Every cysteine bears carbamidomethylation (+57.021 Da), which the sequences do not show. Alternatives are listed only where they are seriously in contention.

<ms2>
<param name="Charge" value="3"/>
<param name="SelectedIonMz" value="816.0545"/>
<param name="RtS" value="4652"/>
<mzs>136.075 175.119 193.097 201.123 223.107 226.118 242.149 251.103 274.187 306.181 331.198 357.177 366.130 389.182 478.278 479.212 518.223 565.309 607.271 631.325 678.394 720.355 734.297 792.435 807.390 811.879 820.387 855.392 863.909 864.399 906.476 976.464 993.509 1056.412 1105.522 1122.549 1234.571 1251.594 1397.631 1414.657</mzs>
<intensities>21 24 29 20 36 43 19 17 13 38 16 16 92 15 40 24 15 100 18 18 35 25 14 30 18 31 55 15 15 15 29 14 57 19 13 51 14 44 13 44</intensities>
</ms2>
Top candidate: SYDIQLSPQYEESNNLSGFVR [0.99]
Modifications: none; Explained intensity: 87%; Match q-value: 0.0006; Measured neutral mass: 2445.142 Da
Peak annotations: 136.075 imm. Y, 175.119 y1, 201.123 int(LS), 223.107 a2, 226.118 int(PQ), 242.149 int(IQ), 251.103 b2, 274.187 y2, 357.177 int(DIQ), 366.130 b3, 389.182 int(PQY), 478.278 y4, 479.212 b4, 518.223 int(PQYE), 565.309 y5, 607.271 b5, 678.394 y6, 720.355 b6, 734.297 int(PQYEES), 792.435 y7, 807.390 b7, 811.879 y14-NH3^2, 820.387 y14^2, 855.392 y15-NH3^2, 863.909 y15^2, 906.476 y8, 993.509 y9, 1105.522 y10-NH3, 1122.549 y10, 1234.571 y11-NH3, 1251.594 y11, 1397.631 y12-NH3, 1414.657 y12

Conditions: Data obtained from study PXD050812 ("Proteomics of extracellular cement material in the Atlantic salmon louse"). Source organism: Lepeophtheirus salmonis. The study characterises major vault protein paralogues in the salmon louse and their expression across tissues. A single gel band at about 100 kDa from cement of adult female lice was analysed by proteomics to identify the protein. Experimental condition: material: cement (egg string material); time: adult female; extract: SDS-PAGE gel band at 100 kDa. Peptides were generated by digestion with trypsin. Fragmentation was carried out by HCD, with Orbitrap Eclipse as the instrument.